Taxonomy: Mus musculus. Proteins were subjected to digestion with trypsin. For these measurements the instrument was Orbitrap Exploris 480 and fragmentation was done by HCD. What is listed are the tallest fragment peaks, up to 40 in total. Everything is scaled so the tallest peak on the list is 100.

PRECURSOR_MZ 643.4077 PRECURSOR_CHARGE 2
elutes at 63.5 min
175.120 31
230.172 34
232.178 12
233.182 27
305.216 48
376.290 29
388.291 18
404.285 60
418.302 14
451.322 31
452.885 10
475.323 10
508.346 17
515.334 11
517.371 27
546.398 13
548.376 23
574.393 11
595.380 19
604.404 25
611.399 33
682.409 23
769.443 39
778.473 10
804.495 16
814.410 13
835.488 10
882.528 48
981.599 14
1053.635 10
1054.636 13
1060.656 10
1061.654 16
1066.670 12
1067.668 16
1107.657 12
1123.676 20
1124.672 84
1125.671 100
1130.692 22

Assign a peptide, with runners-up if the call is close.
(+304.21)-VLSSSGK(+304.21) - very high, 99%

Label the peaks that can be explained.
tag ion 305.216, a1 376.290, b1 404.285, y1 451.322, y2 508.346, b2 517.371, y3 595.380, b3 604.404, y4 682.409, y5 769.443, b5 778.473, b6 835.488, y6 882.528